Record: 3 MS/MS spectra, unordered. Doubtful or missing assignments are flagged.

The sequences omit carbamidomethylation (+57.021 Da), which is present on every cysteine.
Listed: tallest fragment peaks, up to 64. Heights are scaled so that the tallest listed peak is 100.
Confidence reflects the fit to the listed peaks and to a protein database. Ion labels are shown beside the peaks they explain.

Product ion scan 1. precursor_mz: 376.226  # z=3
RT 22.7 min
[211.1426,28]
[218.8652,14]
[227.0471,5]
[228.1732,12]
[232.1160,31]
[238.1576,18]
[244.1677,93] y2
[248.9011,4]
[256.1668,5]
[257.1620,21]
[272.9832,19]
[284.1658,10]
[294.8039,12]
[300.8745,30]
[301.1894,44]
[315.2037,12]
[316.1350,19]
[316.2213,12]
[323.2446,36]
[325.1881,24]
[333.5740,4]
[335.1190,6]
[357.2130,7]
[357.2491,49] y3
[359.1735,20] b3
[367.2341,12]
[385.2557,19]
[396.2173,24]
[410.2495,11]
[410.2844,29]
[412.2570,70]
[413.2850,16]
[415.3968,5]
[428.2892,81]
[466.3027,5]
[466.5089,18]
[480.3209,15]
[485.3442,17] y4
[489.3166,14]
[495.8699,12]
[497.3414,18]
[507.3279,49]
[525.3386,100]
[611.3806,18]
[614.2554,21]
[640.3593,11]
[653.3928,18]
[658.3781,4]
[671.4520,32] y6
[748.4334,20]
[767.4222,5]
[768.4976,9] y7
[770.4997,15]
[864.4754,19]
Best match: VQMPSVKLPK 0.98

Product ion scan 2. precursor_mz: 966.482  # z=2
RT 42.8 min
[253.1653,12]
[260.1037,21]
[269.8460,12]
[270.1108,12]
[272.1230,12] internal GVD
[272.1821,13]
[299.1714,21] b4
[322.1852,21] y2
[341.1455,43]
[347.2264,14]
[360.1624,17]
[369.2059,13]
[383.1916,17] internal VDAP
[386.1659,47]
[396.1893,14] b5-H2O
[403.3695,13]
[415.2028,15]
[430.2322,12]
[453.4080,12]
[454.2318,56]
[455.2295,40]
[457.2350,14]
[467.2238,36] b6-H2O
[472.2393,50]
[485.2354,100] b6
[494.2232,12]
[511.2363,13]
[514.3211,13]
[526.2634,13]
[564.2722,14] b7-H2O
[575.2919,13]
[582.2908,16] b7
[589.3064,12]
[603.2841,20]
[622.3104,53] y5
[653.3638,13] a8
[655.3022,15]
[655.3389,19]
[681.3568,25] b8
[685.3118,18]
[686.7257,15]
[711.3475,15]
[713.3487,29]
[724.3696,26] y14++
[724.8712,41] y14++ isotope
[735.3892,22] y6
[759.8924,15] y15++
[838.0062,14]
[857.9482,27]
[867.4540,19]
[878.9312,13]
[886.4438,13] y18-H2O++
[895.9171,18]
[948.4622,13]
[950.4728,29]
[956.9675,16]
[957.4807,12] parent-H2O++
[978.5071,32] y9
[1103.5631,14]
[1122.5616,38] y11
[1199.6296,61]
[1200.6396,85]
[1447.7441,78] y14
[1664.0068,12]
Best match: AAGVDAPVEGSTAALGGWFR 0.99

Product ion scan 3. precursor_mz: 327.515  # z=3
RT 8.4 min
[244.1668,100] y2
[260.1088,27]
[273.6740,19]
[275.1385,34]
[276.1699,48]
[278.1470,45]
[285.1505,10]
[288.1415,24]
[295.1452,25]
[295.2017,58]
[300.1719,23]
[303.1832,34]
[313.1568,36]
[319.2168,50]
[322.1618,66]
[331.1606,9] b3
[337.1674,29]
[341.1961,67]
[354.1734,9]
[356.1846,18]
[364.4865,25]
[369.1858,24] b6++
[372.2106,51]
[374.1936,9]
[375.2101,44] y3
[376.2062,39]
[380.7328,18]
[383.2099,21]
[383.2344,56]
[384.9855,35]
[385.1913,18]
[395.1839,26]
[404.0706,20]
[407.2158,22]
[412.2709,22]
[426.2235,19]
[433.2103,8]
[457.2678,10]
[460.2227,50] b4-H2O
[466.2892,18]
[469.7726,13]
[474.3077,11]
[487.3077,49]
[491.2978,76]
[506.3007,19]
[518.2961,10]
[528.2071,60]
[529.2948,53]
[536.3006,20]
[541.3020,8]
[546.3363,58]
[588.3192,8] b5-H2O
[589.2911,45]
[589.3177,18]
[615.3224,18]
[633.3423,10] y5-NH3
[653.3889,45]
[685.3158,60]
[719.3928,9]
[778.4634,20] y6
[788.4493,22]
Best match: DSKFKMPK 0.75

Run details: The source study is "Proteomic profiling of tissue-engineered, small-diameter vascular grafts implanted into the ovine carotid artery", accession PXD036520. The sample material stems from Ovis aries. Enzyme: trypsin. The peptides were measured on timsTOF Pro.